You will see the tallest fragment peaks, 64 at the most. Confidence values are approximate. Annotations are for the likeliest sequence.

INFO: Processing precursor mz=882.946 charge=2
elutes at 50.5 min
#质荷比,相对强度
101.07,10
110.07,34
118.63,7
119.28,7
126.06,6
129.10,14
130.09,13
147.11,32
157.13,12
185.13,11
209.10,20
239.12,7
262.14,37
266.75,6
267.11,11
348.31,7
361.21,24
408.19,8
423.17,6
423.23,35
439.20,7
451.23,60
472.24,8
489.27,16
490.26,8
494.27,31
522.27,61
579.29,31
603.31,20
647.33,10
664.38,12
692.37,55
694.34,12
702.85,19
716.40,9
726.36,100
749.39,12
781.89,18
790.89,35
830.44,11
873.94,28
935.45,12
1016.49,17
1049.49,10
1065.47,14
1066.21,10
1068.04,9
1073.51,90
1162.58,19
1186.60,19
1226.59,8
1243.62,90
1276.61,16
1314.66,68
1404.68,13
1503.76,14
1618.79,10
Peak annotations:
Imm-Q: 101.07
Imm-H: 110.07
y1-H2O: 129.10
y1-NH3: 130.09
y1: 147.11
a2: 157.13
b2: 185.13
internal HA: 209.10
y2: 262.14
internal EH: 267.11
y3: 361.21
a4: 423.23
b4: 451.23
y4-NH3: 472.24
y4: 489.27
a5: 494.27
b5: 522.27
b6: 579.29
y5: 603.31
a7: 664.38
b7: 692.37
b14-NH3(2+): 694.34
b14(2+): 702.85
y6: 716.40
y14(2+): 726.36
b8: 749.39
y15-H2O(2+): 781.89
y15(2+): 790.89
y7: 830.44
parent-H2O(2+): 873.94
b10: 935.45
y9: 1016.49
b11: 1049.49
y10: 1073.51
b12: 1162.58
y11: 1186.60
y12-NH3: 1226.59
y12: 1243.62
b13: 1276.61
y13: 1314.66
b14: 1404.68
b15: 1503.76
b16: 1618.79
First choice: ALEHAGLGGENLNQVDK
Probability correct: 0.99
Other possibilities: none
Source protein: 3-oxoacyl-[acyl-carrier-protein] synthase I, chloroplastic (AXG93_1200s1550, A0A176WKY2)
Position in protein: 149-165

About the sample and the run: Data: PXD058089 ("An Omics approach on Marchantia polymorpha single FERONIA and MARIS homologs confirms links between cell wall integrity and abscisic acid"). The sample is from Marchantia polymorpha. Recorded for this sample: run type: fraction series; material: thallus with rhizoids; pooled conditions: Tak-1, Tak-2, Mpfer-1, Mpmri-1; extract: strong cation exchange fractionation; fraction: SCX fraction 8. Proteins were cut into peptides with trypsin. For these measurements the instrument was Q Exactive Plus and fragmentation was done by HCD.